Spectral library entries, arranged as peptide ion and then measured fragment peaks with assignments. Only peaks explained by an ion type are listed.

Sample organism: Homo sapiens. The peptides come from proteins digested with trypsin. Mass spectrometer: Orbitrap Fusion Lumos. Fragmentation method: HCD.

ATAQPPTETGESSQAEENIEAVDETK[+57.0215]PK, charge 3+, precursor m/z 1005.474
173.091 (10) b2
200.102 (10) int(AQ)
226.118 (12) b3-H2O
244.127 (1) b3
244.164 (4) y2
301.149 (3) int(TAQ)
354.176 (3) b4-H2O
372.186 (11) b4
429.280 (3) y3
469.236 (2) b5
530.325 (2) y4
659.373 (3) y5
774.396 (7) y6
873.462 (6) y7
944.500 (8) y8
1073.540 (14) y9
1110.017 (3) y20(2+)
1186.624 (4) y10
1265.080 (3) y23-NH3(2+)
1273.579 (3) y23(2+)
1300.663 (3) y11
1301.669 (5) y11 isotope
1313.101 (3) y24-H2O(2+)
1313.602 (8) y24-NH3(2+)
1322.109 (47) y24(2+)
1322.610 (100) y24(2+) isotope
1429.719 (3) y12
1558.754 (3) y13
Confidence: highly likely, 90%